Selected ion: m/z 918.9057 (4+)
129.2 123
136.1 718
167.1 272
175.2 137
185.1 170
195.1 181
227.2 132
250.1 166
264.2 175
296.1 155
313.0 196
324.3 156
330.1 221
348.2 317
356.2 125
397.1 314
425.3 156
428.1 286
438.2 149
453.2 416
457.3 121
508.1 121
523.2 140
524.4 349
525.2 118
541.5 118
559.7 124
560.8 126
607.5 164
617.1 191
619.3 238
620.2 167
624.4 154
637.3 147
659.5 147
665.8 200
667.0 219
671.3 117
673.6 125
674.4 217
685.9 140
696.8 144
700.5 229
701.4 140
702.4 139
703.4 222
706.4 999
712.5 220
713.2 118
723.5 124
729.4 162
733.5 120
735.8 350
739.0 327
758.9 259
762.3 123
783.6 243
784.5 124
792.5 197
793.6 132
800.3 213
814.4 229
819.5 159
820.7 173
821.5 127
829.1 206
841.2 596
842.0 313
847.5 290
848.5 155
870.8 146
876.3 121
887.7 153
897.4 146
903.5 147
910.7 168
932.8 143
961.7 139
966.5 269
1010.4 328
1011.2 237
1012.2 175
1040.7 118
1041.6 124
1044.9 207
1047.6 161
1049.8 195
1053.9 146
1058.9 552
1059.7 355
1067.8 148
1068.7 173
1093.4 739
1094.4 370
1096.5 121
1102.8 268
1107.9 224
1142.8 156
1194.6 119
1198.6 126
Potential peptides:
1. T(ph)PS(ph)PPEEPSPLPS(ph)PTAS(ph)PNHTLAPASPAPVRPR: leaning, 70%
2. TPS(ph)PPEEPS(ph)PLPS(ph)PTAS(ph)PNHTLAPASPAPVRPR: doubtful, 10%
3. T(ph)PSPPEEPS(ph)PLPS(ph)PTAS(ph)PNHTLAPASPAPVRPR: doubtful, 10%
Precursor neutral mass: 3671.594 Da
Labelled peaks for the first candidate: [(706.4, "y20+++"), (1093.4, "b19-H2O++ or y21-H3PO4++"), (841.2, "y16++"), (1058.9, "y20++"), (524.4, "y10++"), (1010.4, "y19++ or y20-H3PO4++"), (348.2, "y6++ or b3-H3PO4+"), (397.1, "y7++"), (428.1, "b3-H2O+ or y3+"), (800.3, "b7-H3PO4+"), (792.5, "y7+"), (1047.6, "y10+"), (1142.8, "y21++"), (624.4, "y5+"), (897.4, "b8-H3PO4+"), (175.2, "y1+"), (1194.6, "b11-H3PO4+"), (671.3, "b6-H3PO4+")]

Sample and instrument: Source organism: Mus musculus. Spectra from Orbitrap Fusion Lumos. Fragments were measured at unit resolution, so match them within 0.5 m/z.